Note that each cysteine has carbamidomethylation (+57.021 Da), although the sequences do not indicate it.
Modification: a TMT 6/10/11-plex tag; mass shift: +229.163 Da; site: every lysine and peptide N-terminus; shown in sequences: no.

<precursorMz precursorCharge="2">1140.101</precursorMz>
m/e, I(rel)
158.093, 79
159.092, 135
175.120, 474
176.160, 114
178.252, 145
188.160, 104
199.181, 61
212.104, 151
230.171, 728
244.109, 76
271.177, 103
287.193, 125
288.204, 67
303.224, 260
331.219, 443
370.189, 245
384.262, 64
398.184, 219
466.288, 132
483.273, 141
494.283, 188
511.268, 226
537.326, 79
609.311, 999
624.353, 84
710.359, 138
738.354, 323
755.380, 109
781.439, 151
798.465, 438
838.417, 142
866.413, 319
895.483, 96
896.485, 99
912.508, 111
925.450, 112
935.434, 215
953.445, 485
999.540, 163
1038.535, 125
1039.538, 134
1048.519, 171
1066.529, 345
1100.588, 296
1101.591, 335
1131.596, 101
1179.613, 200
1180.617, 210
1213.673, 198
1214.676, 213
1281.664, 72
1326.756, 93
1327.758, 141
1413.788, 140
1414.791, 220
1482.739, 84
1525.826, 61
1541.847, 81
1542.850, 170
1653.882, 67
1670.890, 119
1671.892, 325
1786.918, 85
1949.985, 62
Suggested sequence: TYDEQSLITSNPGGWLLR
Confidence: 99%
Next best: none
Modified residues: only the fixed ones; Theoretical neutral mass: 2278.1797 Da; Share of listed intensity explained: 83%; Bond coverage: 13 of 17; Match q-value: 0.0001; Source protein: Cephalosporin hydroxylase (Dhaf_4184, B8FTV0); Residues: 231-248; Taxon: Desulfitobacterium hafniense
Ions assigned: 609.311: b3 | 230.171: tag ion | 953.445: b6 | 175.120: y1 | 331.219: b1 | 798.465: y7 | 1066.529: b7 | 1101.591: y10 M+1 | 738.354: b4 | 866.413: b5 | 1100.588: y10 | 303.224: a1 | 511.268: PGGWL internal | 1414.791: y13 M+1 | 398.184: PGGW internal | 935.434: b6-H2O | 1214.676: y11 M+1 | 1180.617: b8 M+1 | 1179.613: b8 | 1213.673: y11 | 494.283: b2 | 1048.519: b7-H2O | 999.540: y9 | 781.439: y7-NH3 | 212.104: NP internal | 838.417: a5 | 1327.758: y12 M+1 | 1413.788: y13 | 710.359: a4 | 159.092: immonium W | 1039.538: a7 M+1 | 466.288: a2 | 1038.535: a7 | 1670.890: y15 | 925.450: a6 | 912.508: y8 | 271.177: y2-NH3 | 1131.596: p-NH3++ | 896.485: y8-NH3 M+1 | 895.483: y8-NH3 | 1326.756: y12 | 624.353: PGGWLL internal | 1541.847: y14 | 158.093: y1-NH3 | 244.109: GW internal | 288.204: y2 | 384.262: y3-NH3

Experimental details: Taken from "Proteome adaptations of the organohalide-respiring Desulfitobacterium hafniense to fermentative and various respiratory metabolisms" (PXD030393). The sample was taken from Desulfitobacterium hafniense DCB-2. The digestion used trypsin. Mass spectrometer: Orbitrap Fusion Lumos. Fragmentation method: HCD.